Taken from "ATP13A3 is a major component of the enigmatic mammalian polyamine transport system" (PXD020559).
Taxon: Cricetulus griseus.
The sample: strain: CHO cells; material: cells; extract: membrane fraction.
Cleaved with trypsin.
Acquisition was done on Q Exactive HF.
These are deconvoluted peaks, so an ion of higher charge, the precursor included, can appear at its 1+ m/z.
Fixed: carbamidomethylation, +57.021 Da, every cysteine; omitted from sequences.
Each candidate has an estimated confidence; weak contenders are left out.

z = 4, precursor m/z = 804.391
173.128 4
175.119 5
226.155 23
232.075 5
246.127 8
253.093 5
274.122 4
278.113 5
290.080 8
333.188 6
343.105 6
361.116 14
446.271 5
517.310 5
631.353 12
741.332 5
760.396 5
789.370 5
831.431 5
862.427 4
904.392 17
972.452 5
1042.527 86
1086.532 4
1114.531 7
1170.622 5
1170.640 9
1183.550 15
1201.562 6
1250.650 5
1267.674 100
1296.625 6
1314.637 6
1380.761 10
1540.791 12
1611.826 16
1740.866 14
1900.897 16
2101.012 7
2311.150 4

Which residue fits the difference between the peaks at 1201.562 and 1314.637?
The interval measures 113.075 and matches leucine or isoleucine (L/I), residue mass 113.084.

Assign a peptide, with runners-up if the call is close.
YNNFLHDPLSLCEACIPKPNAENAISAR, probability 99%

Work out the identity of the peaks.
y1 175.119 | PK internal 226.155 | AC internal 232.075 | LC-CO internal 246.127 | HD internal 253.093 | LC internal 274.122 | b2 278.113 | CE internal 290.080 | y3 333.188 | CEA-H2O internal 343.105 | CEA internal 361.116 | y4 446.271 | y5 517.310 | y6 631.353 | y7 760.396 | b6 789.370 | y8 831.431 | y16-NH3²⁺ 862.427 | b7 904.392 | y10 1042.527 | a9 1086.532 | b9 1114.531 | y11 1170.622 | b10-H2O 1183.550 | b10 1201.562 | y12-NH3 1250.650 | y12 1267.674 | b11-H2O 1296.625 | b11 1314.637 | y13 1380.761 | y14 1540.791 | y15 1611.826 | y16 1740.866 | y17 1900.897 | y19 2101.012 | y21 2311.150

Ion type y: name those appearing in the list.
y1, y3, y4, y5, y6, y7, y8, y10, y11, y12, y13, y14, y15, y16, y17, y19 and y21.

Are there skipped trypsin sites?
Zero missed sites.